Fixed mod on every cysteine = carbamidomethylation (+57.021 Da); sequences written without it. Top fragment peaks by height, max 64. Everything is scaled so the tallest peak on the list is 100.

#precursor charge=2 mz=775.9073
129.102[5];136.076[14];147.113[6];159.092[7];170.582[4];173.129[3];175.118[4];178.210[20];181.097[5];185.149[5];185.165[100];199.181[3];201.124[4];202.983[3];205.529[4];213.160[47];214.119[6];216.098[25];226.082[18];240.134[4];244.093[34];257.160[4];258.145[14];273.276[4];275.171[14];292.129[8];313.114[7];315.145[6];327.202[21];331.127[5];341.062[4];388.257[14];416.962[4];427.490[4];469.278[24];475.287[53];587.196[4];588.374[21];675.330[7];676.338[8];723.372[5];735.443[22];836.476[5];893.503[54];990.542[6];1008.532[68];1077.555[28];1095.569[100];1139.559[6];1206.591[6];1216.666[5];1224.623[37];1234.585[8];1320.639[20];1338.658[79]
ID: LVNESN[Deamidated]GTFLSLQK
Conf.: 0.99
Elemental formula: C68H111N17O24 | Precursor error: +0.8 ppm | Matched intensity: 83% | Bonds covered: 12 of 13 | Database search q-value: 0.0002 | From protein: Nuclear pore complex protein Nup85 (LOC113492237, A0A7E5VAW0) | Protein positions: 81-94 | Organism: Trichoplusia ni | Precursor neutral mass: 1549.800 Da
What each peak is: 129.102 y1-18, 147.113 y1, 173.129 int. LS-28, 185.165 a2, 201.124 int. LS, 213.160 b2, 214.119 int. VN, 216.098 int. NE-28, 226.082 int. NE-18, 244.093 int. NE, 257.160 y2-18, 258.145 y2-17, 275.171 y2, 313.114 int. NES-18, 327.202 b3, 331.127 int. NES, 388.257 y3, 475.287 y4, 588.374 y5, 735.443 y6, 836.476 y7, 893.503 y8, 990.542 y9-18, 1008.532 y9, 1077.555 y10-18, 1095.569 y10, 1206.591 y11-18, 1224.623 y11, 1320.639 y12-18, 1338.658 y12

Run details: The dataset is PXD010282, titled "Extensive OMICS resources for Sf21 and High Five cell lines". Organisms in this study: Spodoptera frugiperda and Trichoplusia ni. Experimental condition: strain: High Five; material: cells; extract: tryptic peptides, high pH reversed-phase prefractionated; method: MaxQuant Andromeda peak list, HCD FTMS. enzyme=trypsin. Peaks come from MaxQuant's processed lists, in which most multiply charged fragments are given as 1+.